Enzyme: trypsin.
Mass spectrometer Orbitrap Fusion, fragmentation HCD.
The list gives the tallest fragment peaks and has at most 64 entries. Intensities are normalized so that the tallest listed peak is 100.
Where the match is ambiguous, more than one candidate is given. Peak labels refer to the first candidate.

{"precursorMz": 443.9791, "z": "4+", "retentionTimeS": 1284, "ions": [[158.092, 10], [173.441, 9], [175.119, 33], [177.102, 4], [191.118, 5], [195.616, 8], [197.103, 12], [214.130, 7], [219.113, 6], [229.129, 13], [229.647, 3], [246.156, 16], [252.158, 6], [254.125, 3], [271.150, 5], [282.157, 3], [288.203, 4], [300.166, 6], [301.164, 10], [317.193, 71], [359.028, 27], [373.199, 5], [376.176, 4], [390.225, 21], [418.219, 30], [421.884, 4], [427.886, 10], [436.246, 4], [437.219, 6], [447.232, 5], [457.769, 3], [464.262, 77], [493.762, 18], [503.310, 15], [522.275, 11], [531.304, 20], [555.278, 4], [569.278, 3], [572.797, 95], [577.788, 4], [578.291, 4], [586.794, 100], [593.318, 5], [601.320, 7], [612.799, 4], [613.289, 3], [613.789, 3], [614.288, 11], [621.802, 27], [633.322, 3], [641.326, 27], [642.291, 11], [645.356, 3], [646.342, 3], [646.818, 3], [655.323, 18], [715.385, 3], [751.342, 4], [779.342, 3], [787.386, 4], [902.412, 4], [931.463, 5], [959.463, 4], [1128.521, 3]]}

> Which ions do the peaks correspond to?
  175.119 y1
  246.156 y2
  317.193 y3
  464.262 y4
  601.320 y5
  301.164 y5(2+)
  787.386 y7
  902.412 y8
  621.802 y11(2+)
  214.130 b2
  271.150 b3
  418.219 b4
  531.304 b5
  715.385 b7
  436.246 b8(2+)
  493.762 b9(2+)
  522.275 b10(2+)
  586.794 b11(2+)
  655.323 b12(2+)
  437.219 b12(3+)
  158.092 y1-NH3
  229.129 y2-NH3
  300.166 y3-NH3
  447.232 y4-NH3
  1128.521 y10-NH3
  612.799 y11-H2O(2+)
  613.289 y11-NH3(2+)
  197.103 b2-NH3
  254.125 b3-NH3
  577.788 b11-H2O(2+)
  390.225 a4
  503.310 a5
  191.118 internal FA-CO
  219.113 internal FA
  578.291 b11-H2O(2+) isotope
  613.789 y11-NH3(2+) isotope

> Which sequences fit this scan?
GRGFLPSRDGEHFAAR, probability 0.99